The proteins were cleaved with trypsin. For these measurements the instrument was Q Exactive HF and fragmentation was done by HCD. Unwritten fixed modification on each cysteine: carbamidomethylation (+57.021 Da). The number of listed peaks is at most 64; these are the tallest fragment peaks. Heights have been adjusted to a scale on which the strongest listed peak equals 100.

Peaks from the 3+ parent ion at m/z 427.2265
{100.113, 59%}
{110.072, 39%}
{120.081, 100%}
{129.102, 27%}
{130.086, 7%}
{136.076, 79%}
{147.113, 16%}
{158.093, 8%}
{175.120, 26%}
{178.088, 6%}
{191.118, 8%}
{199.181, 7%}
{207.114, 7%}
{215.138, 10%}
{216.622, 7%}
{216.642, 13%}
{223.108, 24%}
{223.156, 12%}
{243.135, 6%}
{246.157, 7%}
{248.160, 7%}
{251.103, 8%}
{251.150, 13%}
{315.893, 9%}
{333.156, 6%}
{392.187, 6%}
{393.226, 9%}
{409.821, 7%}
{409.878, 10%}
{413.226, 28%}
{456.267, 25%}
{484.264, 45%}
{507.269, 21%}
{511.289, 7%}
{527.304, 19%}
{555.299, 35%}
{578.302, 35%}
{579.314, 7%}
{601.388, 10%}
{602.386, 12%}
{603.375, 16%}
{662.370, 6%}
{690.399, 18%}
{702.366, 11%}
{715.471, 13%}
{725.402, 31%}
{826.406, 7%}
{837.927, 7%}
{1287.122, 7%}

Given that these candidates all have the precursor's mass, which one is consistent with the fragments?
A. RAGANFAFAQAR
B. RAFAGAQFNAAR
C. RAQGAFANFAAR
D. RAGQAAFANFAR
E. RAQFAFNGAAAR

RAGQAAFANFAR, option D. How many b and y ions match? 2 for A, 4 for B, 7 for C, 10 for D and 2 for E.

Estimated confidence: confident, 99%
Identified fragments: 175.120: y1 | 246.157: y2 | 393.226: y3 | 507.269: y4 | 578.302: y5 | 413.226: b4 | 207.114: b4^2 | 484.264: b5 | 555.299: b6 | 702.366: b7 | 158.093: y1-NH3 | 456.267: a5 | 527.304: a6 | 333.156: internal-FAN | 120.081: imm F